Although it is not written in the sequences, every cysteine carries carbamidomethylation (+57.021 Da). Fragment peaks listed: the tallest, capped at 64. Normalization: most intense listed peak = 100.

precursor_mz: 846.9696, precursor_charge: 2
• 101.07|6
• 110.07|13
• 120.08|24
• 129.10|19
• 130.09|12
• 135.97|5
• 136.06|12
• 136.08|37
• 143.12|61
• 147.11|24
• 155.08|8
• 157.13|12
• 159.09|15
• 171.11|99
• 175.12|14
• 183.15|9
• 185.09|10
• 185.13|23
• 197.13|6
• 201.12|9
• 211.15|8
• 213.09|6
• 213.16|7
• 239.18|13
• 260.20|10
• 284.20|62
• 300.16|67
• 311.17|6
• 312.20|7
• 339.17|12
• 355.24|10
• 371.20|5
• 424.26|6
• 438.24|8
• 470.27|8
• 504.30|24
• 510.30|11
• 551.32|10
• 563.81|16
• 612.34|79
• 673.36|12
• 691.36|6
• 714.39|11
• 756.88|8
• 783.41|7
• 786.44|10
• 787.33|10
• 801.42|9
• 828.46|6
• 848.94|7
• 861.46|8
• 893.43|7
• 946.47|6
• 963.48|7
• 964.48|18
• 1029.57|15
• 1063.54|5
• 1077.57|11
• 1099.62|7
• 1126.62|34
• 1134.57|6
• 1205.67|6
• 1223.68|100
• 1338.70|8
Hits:
- AVLADPPGSVLYSYIK 99%
PTMs: none
Chemical formula: C80H125N17O23
Monoisotopic mass: 1691.9134 Da
Matched intensity: 71%
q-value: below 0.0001
Protein: Cysteine synthase 1 (CAALFM_C704210CA, A0A1D8PRJ1)
Residues the ladder does not order: A1-V2, G8-V10, S13-Y14
Fragment ions:
129.10	y1-H2O
130.09	y1-NH3
136.08	imm(Y)
143.12	a2
147.11	y1
155.08	PG internal
157.13	LA-CO internal
171.11	b2
185.09	DP-CO internal
185.13	LA internal
213.09	DP internal
213.16	VL internal
260.20	y2
284.20	b3
300.16	LAD internal
339.17	PPGS internal
355.24	b4
438.24	PPGSV internal
470.27	b5
510.30	y4
551.32	PPGSVL internal
563.81	y10++
612.34	y11++
673.36	y5
786.44	y6
1029.57	y9
1126.62	y10
1205.67	y11-H2O
1223.68	y11
1338.70	y12

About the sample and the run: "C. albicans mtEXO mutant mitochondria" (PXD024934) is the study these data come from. The material is from Candida albicans. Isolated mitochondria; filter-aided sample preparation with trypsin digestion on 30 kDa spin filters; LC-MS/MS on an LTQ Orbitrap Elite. Conditions of this sample: material: isolated mitochondria; extract: FASP trypsin digest. Digestion was done with trypsin. Mass spectrometer: LTQ Orbitrap Elite. Fragmentation method: HCD.